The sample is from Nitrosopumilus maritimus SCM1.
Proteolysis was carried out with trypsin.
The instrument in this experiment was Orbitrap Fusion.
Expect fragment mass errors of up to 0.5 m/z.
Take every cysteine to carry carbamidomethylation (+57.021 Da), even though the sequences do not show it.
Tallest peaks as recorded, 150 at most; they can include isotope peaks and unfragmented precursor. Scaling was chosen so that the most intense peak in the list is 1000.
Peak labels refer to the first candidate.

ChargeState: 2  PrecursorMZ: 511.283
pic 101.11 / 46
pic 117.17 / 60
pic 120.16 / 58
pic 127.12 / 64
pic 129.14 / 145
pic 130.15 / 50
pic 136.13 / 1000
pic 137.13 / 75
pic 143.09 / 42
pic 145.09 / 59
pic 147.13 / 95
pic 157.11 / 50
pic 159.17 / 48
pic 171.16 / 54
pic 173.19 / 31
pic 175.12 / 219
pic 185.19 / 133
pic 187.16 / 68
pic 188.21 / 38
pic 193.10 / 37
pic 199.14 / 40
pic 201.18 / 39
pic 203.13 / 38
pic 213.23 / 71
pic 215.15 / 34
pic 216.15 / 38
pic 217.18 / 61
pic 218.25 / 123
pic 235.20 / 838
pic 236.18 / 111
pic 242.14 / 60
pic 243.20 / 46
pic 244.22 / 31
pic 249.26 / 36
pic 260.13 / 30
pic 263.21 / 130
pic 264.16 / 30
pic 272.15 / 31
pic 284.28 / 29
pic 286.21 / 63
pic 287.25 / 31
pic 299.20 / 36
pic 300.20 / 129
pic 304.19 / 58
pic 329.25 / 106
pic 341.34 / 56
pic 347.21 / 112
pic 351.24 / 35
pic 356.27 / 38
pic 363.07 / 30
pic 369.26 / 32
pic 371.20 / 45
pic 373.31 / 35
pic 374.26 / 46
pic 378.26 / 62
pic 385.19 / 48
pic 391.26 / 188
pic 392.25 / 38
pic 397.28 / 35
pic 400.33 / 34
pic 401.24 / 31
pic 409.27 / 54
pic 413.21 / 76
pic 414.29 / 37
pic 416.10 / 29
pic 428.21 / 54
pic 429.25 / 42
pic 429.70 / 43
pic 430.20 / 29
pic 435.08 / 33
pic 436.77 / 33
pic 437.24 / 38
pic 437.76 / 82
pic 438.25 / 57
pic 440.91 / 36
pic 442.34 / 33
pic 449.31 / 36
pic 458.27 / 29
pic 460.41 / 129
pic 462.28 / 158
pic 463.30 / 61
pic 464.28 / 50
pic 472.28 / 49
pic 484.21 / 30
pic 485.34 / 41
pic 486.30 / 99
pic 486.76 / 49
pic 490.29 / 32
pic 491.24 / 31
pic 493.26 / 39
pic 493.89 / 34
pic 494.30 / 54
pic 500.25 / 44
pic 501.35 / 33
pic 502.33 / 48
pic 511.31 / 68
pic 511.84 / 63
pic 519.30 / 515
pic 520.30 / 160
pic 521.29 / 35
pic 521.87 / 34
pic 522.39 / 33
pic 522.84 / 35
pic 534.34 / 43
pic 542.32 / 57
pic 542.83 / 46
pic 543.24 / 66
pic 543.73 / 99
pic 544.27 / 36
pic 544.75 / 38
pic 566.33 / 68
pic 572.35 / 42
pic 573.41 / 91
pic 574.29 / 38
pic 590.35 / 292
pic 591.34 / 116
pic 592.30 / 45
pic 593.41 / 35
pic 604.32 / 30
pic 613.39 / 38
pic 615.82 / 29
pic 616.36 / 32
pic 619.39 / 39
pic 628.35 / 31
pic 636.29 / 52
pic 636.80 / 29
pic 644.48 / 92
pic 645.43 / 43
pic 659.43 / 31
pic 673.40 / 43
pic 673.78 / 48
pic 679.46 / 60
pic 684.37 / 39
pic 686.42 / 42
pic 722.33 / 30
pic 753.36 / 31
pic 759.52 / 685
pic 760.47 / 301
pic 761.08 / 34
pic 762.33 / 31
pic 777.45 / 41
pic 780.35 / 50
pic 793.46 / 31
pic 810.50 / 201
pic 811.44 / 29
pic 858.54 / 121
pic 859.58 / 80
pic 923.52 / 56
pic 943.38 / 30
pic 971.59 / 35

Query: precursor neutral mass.
That works out to 1020.551 Da: (m/z − 1.00728) × 2.

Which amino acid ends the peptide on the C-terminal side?
The residue is lysine (K).

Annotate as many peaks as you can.
147.13 y1 +K, 218.25 y2 +A, 347.21 y3 +E, 460.41 y4 +I, 573.41 y5 +L, 644.48 y6 +A, 759.52 y7 +D, 858.54 y8 +V, 263.21 b2 +YV, 378.26 b3 +D, 449.31 b4 +A, 129.14 y1-H2O, 329.25 y3-H2O, 442.34 y4-H2O, 235.20 a2, 574.29 y5 isotope, 645.43 y6 isotope, 760.47 y7 isotope, 859.58 y8 isotope

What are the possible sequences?
YVDALIEAK
How sure: confident
Other contenders: nothing close